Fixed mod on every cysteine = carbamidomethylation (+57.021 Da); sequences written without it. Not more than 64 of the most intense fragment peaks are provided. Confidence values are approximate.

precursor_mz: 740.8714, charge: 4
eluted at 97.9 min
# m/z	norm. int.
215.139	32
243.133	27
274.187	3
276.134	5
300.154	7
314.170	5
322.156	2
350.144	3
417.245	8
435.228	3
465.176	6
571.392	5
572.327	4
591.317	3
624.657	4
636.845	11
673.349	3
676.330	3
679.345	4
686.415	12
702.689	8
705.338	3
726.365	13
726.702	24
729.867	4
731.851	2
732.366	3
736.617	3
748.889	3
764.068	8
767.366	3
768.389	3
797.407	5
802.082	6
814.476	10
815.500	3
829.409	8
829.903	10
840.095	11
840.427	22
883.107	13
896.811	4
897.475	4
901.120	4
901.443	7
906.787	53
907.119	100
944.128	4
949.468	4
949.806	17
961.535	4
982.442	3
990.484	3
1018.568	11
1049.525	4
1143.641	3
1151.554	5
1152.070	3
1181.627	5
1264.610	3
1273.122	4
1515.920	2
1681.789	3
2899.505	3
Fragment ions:
215.139 → a2+
243.133 → b2+
314.170 → b3+
417.245 → y3+
572.327 → y10++
624.657 → y16+++
636.845 → y11++
702.689 → y18+++
726.365 → y19+++
726.702 → y19+++ M+1
736.617 → parent-NH3++++
764.068 → y20+++
767.366 → b7-NH3+
802.082 → y21+++
840.095 → y22+++
840.427 → y22+++ M+1
883.107 → y23+++
906.787 → y24+++
907.119 → y24+++ M+1
949.806 → y25+++
1143.641 → y10+
Top candidate: LEAENNLAAYRQEADEATLARVDLER
Assignment confidence: firm
Molecular formula: C124H202N38O46 | Precursor mass error: -2.4 ppm | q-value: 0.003 | Residues the ladder does not order: A9-Y10, R11-D15, A17-D23, L24-R26

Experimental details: The analysed material came from Mus musculus. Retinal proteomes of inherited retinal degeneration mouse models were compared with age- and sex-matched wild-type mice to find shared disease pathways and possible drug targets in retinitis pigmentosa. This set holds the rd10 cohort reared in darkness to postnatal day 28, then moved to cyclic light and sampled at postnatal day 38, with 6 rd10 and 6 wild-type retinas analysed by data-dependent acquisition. Digestion protease: trypsin. Fragmentation by HCD; spectra measured on Q Exactive.